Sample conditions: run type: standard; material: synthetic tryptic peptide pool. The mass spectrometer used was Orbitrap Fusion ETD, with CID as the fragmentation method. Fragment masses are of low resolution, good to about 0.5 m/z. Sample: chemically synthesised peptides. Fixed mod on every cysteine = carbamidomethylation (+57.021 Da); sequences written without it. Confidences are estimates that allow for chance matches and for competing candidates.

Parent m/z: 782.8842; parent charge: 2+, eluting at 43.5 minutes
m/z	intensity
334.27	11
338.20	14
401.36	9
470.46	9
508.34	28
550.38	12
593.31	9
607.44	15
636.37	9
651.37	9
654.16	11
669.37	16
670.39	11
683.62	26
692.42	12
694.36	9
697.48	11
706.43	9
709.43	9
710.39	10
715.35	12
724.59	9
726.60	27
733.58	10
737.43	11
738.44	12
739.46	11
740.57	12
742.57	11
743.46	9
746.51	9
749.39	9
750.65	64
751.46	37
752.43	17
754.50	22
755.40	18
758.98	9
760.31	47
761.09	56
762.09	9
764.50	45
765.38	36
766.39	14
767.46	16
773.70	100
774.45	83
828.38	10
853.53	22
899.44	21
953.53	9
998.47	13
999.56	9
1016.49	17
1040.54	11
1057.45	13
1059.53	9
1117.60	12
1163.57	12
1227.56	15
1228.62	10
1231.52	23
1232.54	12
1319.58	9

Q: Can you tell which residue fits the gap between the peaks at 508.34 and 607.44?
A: The interval measures 99.10 and matches valine (V), residue mass 99.07.

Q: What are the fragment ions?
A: 508.34 -> y4+ | 607.44 -> y5+ | 706.43 -> y6+ | 853.53 -> y7+ | 1016.49 -> y8+ | 1117.60 -> y9+ | 1231.52 -> y10+ | 709.43 -> y11++ | 334.27 -> b2+ | 1057.45 -> b8+ | 1319.58 -> b10+ | 694.36 -> b5-H2O+ | 1040.54 -> b8-NH3+ | 773.70 -> prec-H2O++ | 1232.54 -> y10+ isotope

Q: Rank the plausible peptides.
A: FWNTYM[Oxidation]VVYVAR
Confidence in the match: 99%

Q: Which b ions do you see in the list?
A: b2, b8 and b10.

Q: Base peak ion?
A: m/z 773.70 represents prec-H2O++, namely the whole peptide after loss of water.